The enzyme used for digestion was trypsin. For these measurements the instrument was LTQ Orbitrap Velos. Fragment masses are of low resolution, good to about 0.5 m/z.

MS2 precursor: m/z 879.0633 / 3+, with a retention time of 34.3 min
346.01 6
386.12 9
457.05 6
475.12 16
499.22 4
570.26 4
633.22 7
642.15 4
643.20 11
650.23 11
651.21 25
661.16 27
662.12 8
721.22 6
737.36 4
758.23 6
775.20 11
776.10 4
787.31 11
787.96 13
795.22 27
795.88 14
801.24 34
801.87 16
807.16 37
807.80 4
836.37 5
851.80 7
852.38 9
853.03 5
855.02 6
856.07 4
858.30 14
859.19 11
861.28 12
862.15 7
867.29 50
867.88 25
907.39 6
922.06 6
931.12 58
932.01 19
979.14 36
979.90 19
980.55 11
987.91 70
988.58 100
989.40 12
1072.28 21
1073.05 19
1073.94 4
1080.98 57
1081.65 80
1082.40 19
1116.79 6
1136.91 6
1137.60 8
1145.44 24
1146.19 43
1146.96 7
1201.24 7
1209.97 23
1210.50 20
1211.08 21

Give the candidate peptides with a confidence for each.
SEEEWNTGETYTCVVAHEALPNR
Match confidence: 99%
Runners-up: nothing close

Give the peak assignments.
346.01 = b(3) | 386.12 = y(3) | 475.12 = b(4) | 499.22 = y(4) | 570.26 = y(5) | 633.22 = a(5) | 643.20 = b(5)-H2O | 661.16 = b(5) | 662.12 = b(5)+i | 721.22 = y(19)(3+) | 775.20 = b(6) | 776.10 = b(6)+i | 787.31 = y(14)(2+) | 807.16 = y(21)(3+) | 836.37 = y(7) | 852.38 = y(15)(2+) | 858.30 = b(7)-H2O | 907.39 = y(8) | 922.06 = y(17)-H2O(2+) | 931.12 = y(17)(2+) | 979.14 = y(18)-H2O(2+) | 987.91 = y(18)(2+) | 1080.98 = y(19)(2+) | 1145.44 = b(10)-H2O or y(20)(2+) | 1201.24 = y(21)-H2O(2+) | 1209.97 = y(21)(2+)